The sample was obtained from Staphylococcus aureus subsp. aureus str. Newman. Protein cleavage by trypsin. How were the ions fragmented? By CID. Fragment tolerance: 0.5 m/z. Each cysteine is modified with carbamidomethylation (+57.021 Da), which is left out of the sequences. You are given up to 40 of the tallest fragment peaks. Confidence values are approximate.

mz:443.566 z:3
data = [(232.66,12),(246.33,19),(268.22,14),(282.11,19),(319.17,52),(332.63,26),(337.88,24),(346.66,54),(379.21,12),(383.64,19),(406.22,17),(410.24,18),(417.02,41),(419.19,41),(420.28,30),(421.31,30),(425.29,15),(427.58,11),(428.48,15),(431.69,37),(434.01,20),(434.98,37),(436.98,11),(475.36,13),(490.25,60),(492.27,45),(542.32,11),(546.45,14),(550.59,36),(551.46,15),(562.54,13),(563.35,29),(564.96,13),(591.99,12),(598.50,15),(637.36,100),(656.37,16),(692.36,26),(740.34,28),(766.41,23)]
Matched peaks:
637.36	y5
490.25	y4
346.66	b6 2+
319.17	y5 2+
492.27	b4
419.19	y7 2+
563.35	b5
692.36	b6
337.88	b6-H2O 2+
766.41	y6
383.64	y6 2+
282.11	b5 2+
591.99	b10 2+ or y10-H2O 2+
379.21	b3
542.32	b9 2+
Putative IDs:
#1 QHLIAEFDEVK - very strong
PTMs: none | Intensity explained: 51% | Species: Staphylococcus aureus | Neutral mass: 1327.676 Da | Stretches of unproven order: Q1-L3, D8-E9, V10-K11